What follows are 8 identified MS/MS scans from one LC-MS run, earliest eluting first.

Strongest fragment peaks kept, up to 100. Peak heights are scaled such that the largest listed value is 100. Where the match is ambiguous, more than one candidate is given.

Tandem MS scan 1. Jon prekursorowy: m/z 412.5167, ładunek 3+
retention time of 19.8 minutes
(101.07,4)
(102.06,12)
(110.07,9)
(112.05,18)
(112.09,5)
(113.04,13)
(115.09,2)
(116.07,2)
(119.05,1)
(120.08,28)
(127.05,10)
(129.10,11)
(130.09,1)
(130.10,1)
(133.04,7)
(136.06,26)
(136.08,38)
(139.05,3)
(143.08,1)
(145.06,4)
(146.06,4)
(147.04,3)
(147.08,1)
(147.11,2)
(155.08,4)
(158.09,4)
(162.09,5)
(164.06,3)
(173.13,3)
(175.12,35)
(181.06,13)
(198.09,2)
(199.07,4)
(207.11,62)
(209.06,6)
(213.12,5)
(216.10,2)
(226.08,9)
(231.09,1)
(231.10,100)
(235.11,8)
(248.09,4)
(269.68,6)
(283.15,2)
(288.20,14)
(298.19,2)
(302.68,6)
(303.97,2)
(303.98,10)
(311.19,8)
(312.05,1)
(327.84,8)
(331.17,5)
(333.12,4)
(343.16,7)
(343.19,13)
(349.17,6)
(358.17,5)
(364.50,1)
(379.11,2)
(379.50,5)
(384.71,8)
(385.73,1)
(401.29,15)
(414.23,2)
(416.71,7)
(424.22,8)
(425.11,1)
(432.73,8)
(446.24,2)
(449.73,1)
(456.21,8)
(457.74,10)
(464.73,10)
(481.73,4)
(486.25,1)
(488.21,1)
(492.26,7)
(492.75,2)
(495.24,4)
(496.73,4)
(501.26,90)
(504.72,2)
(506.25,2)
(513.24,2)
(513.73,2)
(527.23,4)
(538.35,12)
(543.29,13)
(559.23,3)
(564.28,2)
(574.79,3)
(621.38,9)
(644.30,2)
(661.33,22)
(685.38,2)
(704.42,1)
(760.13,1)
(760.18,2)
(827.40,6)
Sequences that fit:
- ENC(+57.02)M(+15.99)M(+15.99)HLLR (prob. 99%)
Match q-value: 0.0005 | Taxon: Mus musculus | Order not shown by the fragments: E1-N2
Marked peaks: 102.06 a1; 110.07 H immonium; 112.09 R-NH3 immonium; 133.04 C(cam) immonium; 158.09 y1-NH3; 175.12 y1; 216.10 a2; 226.08 b2-H2O; 269.68 y4 2+; 288.20 y2; 311.19 y5-CH4SO 2+; 343.19 y5 2+; 384.71 y6-CH4SO 2+; 401.29 y3; 416.71 y6 2+; 464.73 y7-CH4SO 2+; 488.21 y7-NH3 2+; 496.73 y7 2+; 538.35 y4; 621.38 y5-CH4SO; 685.38 y5

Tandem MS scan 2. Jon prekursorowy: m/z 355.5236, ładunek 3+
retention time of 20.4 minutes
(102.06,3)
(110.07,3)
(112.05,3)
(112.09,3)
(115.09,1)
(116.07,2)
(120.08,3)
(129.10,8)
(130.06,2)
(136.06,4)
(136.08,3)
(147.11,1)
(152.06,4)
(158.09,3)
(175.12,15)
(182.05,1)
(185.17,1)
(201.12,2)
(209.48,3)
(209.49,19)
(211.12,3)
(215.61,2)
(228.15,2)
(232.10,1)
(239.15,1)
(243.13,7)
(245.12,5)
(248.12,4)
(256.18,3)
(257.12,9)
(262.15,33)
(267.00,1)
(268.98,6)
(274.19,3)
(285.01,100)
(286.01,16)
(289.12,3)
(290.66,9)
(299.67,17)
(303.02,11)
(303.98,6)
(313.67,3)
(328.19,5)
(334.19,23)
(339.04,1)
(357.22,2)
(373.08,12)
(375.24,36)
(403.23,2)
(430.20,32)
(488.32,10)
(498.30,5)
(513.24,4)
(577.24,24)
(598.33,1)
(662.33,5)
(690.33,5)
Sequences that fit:
- ARSDM(+15.99)LLSR (prob. 99%)
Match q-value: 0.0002 | Taxon: Mus musculus | Order not shown by the fragments: A1-R2
Marked peaks: 112.09 R-NH3 immonium; 158.09 b3 2+; 175.12 y1; 211.12 b2-NH3; 215.61 b4 2+; 228.15 b2; 245.12 y2-NH3; 262.15 y2; 289.12 b5 2+; 334.19 precursor-CH4SO 3+; 357.22 y3-H2O; 375.24 y3; 430.20 b4; 488.32 y4; 513.24 b5-CH4SO; 577.24 b5; 662.33 a6; 690.33 b6

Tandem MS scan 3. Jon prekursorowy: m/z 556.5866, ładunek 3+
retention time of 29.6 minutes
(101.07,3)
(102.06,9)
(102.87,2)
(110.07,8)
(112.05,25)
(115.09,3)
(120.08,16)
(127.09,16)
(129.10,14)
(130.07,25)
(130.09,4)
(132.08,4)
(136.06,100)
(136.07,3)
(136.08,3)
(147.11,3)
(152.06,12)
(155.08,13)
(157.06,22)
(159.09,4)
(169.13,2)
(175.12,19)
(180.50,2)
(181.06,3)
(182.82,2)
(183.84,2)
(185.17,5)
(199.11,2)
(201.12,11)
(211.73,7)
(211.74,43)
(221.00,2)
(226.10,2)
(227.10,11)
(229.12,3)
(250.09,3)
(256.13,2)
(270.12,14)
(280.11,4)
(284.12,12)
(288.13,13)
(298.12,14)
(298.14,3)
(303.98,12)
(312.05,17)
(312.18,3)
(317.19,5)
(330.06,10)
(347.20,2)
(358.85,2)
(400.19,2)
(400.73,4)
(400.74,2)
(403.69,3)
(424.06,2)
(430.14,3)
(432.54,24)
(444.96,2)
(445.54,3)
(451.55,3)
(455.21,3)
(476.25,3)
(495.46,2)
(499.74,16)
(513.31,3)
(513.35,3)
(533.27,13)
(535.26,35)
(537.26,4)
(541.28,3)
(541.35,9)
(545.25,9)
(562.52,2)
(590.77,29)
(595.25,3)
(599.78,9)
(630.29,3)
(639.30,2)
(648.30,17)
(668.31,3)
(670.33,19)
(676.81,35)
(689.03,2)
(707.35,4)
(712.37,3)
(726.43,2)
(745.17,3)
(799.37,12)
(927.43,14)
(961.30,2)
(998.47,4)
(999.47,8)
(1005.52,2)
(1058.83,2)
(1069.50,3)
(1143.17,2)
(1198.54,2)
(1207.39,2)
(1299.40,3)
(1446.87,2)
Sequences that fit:
- EWGPEAAQEHGEATR (prob. 99%)
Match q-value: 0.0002 | Taxon: Mus musculus | Order not shown by the fragments: E1-W2, A13-T14
Marked peaks: 101.07 Q immonium; 102.06 a1; 110.07 H immonium; 159.09 W immonium; 175.12 y1; 284.12 internal GPE; 288.13 a2; 298.12 b2-H2O; 298.14 internal PEA; 347.20 y3; 400.19 y7 2+; 432.54 y12 3+; 451.55 y13 3+; 455.21 y8-H2O 2+; 476.25 y4; 499.74 y9 2+; 533.27 y5; 535.26 y10 2+; 590.77 y11-H2O 2+; 599.78 y11 2+; 639.30 y12-H2O 2+; 648.30 y12 2+; 670.33 y6; 676.81 y13 2+; 799.37 y7; 927.43 y8; 998.47 y9; 1069.50 y10; 1198.54 y11

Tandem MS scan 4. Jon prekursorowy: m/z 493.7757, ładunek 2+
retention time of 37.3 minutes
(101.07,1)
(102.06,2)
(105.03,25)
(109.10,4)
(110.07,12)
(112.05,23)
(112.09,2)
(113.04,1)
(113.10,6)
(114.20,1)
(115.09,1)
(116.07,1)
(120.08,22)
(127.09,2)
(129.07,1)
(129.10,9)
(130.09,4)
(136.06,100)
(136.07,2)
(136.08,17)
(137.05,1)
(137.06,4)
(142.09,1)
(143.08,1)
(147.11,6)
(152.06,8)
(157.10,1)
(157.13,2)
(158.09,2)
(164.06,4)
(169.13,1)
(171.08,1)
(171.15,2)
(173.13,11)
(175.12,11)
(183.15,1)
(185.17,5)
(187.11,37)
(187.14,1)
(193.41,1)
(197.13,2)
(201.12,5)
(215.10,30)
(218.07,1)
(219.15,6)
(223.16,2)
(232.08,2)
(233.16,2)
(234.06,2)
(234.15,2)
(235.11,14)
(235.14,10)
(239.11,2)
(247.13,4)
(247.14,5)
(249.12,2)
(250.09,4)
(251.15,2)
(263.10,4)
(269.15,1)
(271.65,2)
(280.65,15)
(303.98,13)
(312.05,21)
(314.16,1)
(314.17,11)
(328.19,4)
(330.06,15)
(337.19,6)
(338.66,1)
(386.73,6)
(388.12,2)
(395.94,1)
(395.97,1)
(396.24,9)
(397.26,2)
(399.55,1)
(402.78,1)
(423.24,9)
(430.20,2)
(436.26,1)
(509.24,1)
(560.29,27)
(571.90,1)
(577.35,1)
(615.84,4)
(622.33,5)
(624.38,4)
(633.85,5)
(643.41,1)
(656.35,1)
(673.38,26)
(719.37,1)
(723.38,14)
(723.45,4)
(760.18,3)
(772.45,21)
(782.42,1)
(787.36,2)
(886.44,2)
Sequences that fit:
- DVVLHTFR (prob. 99%)
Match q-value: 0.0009 | Taxon: Mus musculus | Order not shown by the fragments: T6-F7
Marked peaks: 110.07 H immonium; 112.09 R-NH3 immonium; 120.08 F immonium; 158.09 y1-NH3; 175.12 y1; 187.11 a2; 215.10 b2; 271.65 y4-H2O 2+; 280.65 y4 2+; 314.17 b3; 328.19 y5-H2O 2+; 337.19 y5 2+; 386.73 y6 2+; 423.24 y3; 436.26 y7 2+; 560.29 y4; 656.35 y5-NH3; 673.38 y5; 772.45 y6

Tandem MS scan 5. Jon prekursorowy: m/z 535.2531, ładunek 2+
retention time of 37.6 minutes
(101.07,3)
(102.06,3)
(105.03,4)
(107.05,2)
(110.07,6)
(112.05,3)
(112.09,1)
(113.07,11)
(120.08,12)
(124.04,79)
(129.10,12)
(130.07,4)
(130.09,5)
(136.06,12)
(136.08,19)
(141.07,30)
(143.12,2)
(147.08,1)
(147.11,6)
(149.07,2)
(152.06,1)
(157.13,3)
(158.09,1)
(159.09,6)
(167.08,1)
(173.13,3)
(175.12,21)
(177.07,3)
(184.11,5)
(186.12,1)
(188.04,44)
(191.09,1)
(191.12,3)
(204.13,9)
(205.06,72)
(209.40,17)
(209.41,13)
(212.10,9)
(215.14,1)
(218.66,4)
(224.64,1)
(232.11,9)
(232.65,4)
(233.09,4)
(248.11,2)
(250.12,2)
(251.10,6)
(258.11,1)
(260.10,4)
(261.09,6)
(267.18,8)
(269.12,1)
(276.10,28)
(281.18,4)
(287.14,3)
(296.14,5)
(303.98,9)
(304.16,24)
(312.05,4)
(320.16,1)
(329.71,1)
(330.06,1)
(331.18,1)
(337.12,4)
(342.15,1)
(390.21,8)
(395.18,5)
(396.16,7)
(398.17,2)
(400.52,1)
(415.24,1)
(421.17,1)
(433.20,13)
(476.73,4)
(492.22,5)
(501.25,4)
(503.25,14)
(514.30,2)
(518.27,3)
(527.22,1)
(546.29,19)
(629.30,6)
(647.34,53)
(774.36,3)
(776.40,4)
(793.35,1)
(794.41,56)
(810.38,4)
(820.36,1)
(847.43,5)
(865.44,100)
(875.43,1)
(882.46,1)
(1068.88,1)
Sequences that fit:
- GM(+15.99)AFTLEER (prob. 99%)
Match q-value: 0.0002 | Taxon: Mus musculus | Order not shown by the fragments: G1-M2
Marked peaks: 102.06 E immonium; 112.09 R-NH3 immonium; 120.08 F immonium; 141.07 b2-CH4SO; 158.09 y1-NH3; 175.12 y1; 205.06 b2; 212.10 b3-CH4SO; 215.14 internal TL; 248.11 a3; 276.10 b3; 287.14 y2-NH3; 304.16 y2; 320.16 internal AFT; 433.20 y3; 503.25 precursor-CH4SO 2+; 546.29 y4; 647.34 y5; 776.40 y6-H2O; 794.41 y6; 847.43 y7-H2O; 865.44 y7

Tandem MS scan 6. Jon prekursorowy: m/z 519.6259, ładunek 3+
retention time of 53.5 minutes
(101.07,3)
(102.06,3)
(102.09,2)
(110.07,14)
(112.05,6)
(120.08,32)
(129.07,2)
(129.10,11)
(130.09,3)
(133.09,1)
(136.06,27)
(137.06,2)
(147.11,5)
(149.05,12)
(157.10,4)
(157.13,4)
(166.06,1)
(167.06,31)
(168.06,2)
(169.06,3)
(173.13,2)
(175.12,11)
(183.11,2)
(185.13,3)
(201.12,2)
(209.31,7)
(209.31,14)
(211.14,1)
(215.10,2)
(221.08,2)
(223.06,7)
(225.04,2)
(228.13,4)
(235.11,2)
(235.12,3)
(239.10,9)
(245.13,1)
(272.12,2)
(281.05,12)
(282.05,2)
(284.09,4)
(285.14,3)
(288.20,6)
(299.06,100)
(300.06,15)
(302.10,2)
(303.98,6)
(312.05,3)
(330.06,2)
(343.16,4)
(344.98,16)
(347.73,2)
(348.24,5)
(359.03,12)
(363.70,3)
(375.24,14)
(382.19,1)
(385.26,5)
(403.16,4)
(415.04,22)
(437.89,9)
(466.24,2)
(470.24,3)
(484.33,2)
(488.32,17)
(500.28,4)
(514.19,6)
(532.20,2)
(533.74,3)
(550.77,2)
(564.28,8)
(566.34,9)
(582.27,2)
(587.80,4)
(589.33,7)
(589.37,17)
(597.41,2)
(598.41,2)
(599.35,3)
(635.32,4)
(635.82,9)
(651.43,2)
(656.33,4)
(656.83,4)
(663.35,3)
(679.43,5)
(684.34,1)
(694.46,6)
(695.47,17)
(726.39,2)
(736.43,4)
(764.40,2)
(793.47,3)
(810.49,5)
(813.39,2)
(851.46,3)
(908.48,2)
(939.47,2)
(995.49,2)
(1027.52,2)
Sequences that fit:
- QRPLALNTVEM(+15.99)LR (prob. 90%)
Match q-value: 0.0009 | Taxon: Mus musculus | Order not shown by the fragments: Q1-A5, E10-M11
Marked peaks: 101.07 a1; 102.06 E immonium; 175.12 y1; 288.20 y2; 500.28 y4-CH4SO; 564.28 y4; 566.34 b5; 599.35 y5-CH4SO; 651.43 a6; 663.35 y5; 679.43 b6; 764.40 y6; 793.47 b7

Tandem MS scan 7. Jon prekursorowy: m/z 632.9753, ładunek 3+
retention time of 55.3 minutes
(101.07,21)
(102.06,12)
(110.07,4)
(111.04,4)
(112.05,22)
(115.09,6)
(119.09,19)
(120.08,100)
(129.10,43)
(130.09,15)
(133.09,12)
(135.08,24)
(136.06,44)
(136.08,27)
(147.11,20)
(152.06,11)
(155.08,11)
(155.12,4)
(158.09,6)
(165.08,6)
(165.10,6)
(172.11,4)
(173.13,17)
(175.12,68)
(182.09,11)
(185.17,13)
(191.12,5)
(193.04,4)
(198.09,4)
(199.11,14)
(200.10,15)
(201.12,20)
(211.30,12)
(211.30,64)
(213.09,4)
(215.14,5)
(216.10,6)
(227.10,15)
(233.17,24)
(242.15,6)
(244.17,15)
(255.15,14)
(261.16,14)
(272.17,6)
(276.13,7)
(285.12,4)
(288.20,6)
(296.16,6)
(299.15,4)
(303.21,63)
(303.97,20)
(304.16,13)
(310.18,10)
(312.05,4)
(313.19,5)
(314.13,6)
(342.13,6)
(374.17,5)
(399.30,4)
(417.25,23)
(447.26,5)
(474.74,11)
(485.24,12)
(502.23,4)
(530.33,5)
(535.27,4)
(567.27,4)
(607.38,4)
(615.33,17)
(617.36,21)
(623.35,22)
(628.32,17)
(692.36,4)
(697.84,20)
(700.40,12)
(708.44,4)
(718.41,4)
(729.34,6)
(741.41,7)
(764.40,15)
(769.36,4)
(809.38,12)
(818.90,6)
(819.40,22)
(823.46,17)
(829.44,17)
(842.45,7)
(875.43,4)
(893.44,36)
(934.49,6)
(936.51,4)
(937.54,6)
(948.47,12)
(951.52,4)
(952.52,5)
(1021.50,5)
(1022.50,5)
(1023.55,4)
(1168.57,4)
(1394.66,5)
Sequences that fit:
- LSNTSPEFQEM(+15.99)SLLER (prob. 99%)
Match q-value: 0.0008 | Taxon: Mus musculus | Order not shown by the fragments: L1-S2, N3-S5, P6-E7
Marked peaks: 101.07 Q immonium; 102.06 E immonium; 120.08 F immonium; 158.09 y1-NH3; 173.13 a2; 175.12 y1; 201.12 b2; 304.16 y2; 314.13 internal SPE; 374.17 internal PEF; 417.25 y3; 485.24 b5-H2O; 502.23 internal PEFQ; 530.33 y4; 617.36 y5; 697.84 y11 2+; 700.40 y6-CH4SO; 729.34 b7; 764.40 y6; 829.44 y7-CH4SO; 875.43 y7-H2O; 893.44 y7; 1021.50 y8; 1022.50 y8 isotope; 1168.57 y9; 1394.66 y11

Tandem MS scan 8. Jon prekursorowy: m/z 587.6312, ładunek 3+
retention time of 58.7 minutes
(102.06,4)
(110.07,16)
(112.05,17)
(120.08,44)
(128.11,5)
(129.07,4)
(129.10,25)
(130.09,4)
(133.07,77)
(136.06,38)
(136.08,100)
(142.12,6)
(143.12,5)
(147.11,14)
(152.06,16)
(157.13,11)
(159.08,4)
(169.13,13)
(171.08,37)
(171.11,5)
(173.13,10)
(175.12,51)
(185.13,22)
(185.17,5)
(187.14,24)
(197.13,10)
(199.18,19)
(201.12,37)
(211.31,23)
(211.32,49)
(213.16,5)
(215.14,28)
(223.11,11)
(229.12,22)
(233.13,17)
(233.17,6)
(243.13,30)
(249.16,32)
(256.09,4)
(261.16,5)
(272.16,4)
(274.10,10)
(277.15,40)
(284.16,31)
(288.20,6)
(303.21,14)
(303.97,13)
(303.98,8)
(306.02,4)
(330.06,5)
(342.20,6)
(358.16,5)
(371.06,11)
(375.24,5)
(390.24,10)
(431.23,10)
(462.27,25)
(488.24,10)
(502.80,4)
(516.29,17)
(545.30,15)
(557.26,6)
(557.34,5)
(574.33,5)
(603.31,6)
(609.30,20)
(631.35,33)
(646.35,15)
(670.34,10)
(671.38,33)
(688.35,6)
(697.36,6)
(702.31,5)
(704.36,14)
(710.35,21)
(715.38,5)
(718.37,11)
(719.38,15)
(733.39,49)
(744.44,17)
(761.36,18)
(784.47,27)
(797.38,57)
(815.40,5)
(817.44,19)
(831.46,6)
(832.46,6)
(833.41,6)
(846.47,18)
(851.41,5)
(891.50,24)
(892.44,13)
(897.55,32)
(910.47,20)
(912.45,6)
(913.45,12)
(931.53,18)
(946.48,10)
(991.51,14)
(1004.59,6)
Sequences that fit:
- ITDTGLSYLSTM(+15.99)SSLR (prob. 99%)
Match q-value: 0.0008 | Taxon: Mus musculus | Order not shown by the fragments: I1-T2, D3-G5, L6-S7
Marked peaks: 136.08 Y immonium; 175.12 y1; 187.14 a2; 197.13 b2-H2O; 215.14 b2; 256.09 internal DTG-H2O; 272.16 internal TGL; 274.10 internal DTG; 288.20 y2; 375.24 y3; 462.27 y4; 488.24 b5; 545.30 y5-CH4SO; 609.30 y5; 646.35 y6-CH4SO; 670.34 b7-H2O; 688.35 b7; 710.35 y6; 733.39 y7-CH4SO; 797.38 y7; 815.40 y15-H2O 2+; 833.41 b8-H2O; 846.47 y8-CH4SO; 851.41 b8; 910.47 y8; 946.48 b9-H2O
Probably co-isolated: DLELTDLAER [z=2] - 229.12 b2; 358.16 b3; 603.31 y5; 704.36 y6; 817.44 y7

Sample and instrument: Sample origin: Mus musculus. Sample details: material: brain hemisphere dissociated cells; genotype: wild type (R6/2 littermate); treatment: UV cross-linked (254 nm); extract: oligo(dT) pull-down of RNA-bound peptides; method: Q Exactive HF, C18 nanoLC, DDA. Digestion protease: trypsin. The spectra were recorded with HCD fragmentation.